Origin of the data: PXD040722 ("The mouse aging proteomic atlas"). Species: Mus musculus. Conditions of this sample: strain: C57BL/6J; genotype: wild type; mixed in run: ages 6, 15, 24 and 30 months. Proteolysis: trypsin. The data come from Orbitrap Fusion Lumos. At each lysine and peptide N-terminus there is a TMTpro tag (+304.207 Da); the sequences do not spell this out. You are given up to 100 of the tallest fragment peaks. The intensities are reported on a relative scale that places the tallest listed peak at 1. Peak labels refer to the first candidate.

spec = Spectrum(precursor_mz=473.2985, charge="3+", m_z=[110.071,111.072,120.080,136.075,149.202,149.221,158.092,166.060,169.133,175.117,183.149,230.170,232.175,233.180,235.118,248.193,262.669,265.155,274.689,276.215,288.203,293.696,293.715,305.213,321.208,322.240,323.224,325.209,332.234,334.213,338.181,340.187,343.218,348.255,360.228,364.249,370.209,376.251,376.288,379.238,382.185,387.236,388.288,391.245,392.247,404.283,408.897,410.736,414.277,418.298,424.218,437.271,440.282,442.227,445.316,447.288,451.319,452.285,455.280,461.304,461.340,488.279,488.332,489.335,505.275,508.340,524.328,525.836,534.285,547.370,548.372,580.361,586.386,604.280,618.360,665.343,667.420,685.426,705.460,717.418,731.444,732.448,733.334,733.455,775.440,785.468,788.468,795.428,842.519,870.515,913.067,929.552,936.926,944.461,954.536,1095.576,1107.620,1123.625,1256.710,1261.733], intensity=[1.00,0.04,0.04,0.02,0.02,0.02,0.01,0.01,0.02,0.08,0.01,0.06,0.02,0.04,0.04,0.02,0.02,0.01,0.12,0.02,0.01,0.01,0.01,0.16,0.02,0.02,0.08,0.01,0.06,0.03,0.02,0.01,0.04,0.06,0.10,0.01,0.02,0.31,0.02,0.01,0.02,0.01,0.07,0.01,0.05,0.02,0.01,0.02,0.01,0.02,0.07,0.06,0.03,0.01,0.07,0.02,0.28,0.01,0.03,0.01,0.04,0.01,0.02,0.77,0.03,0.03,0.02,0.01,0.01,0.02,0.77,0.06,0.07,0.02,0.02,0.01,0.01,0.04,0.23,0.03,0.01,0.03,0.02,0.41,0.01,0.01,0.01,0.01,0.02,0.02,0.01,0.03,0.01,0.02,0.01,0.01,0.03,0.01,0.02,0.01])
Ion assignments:
451.32	y1
548.37	y2
274.69	y2++
685.43	y3
343.22	y3++
929.55	y5
376.25	b1
489.34	b2
586.39	b3
733.46	b4
870.52	b5
667.42	y3-H2O
348.26	a1
461.34	a2
705.46	a4
842.52	a5
235.12	int. HP
382.19	int. PFH
110.07	Imm-H
120.08	Imm-F
305.21	cleaved tag
Putative IDs:
- ALPFHPK: almost certain, 99%
PTMs: only the fixed ones | Calculated mass: 1416.8739 Da | Precursor error: -0.1 ppm | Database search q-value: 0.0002 | Protein: Semaphorin-3C (Sema3c, Q62181) | Residues: 685-691 | Taxon: Mus musculus | Neutral mass: 1416.874 Da